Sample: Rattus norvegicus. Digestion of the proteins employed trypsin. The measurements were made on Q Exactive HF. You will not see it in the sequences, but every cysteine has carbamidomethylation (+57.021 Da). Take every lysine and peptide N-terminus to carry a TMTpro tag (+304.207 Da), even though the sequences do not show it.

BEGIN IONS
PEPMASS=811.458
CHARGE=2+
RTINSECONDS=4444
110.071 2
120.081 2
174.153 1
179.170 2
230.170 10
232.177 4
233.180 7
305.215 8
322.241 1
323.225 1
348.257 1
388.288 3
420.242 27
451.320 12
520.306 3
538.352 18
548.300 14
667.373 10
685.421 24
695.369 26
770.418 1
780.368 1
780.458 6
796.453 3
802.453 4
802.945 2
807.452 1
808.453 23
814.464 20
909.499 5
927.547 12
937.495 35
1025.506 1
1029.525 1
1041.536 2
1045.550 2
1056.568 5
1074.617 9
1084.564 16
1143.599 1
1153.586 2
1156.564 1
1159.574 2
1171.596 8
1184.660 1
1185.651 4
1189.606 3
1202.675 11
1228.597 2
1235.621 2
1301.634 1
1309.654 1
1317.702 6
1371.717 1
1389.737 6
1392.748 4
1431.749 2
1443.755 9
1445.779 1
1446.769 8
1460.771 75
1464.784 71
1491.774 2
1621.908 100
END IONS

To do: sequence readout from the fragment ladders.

The 2+ precursor ion, m/z 811.458, has neutral mass 1620.901 Da.

y ladder as read from the C-terminus, with water plus a proton (19.018) as the base:
y1 451.320: +432.302 = K(+304.21)
y2 538.352: +87.032 = S
y3 685.421: +147.069 = F
y4 814.464: +129.043 = E
y5 927.547: +113.083 = L/I
y6 1074.617: +147.070 = F
y7 1202.675: +128.058 = Q
Remaining mass between the last y ion and MH+: 419.23 = D with the terminal +304.21

b ions: N-terminus first, starting mass one proton (1.007):
b1 420.242: +419.235 = D with the terminal +304.21
b2 548.300: +128.058 = Q
b3 695.369: +147.069 = F
b4 808.453: +113.084 = L/I
b5 937.495: +129.042 = E
b6 1084.564: +147.069 = F
b7 1171.596: +87.032 = S
MH+ minus water minus the last b ion: 432.30 = K(+304.21)

The spectrum matches DQFLEFSK, whose calculated mass is 1620.901 Da. Note that the steps do not separate L from I.

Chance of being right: 99%
Fragment annotation:
ion	m/z
F immonium	120.081
tag ion	305.215
b1	420.242
y1	451.320
a2	520.306
y2	538.352
b2	548.300
a3	667.373
y3	685.421
b3	695.369
a4	780.458
y4-H2O	796.453
p-H2O^2+	802.453
p-NH3^2+	802.945
b4	808.453
y4	814.464
a5	909.499
y5	927.547
b5	937.495
a6	1056.568
y6	1074.617
b6	1084.564
a7	1143.599
b7-H2O	1153.586
b7	1171.596
y7-H2O	1184.660
y7-NH3	1185.651
y7	1202.675
p	1621.908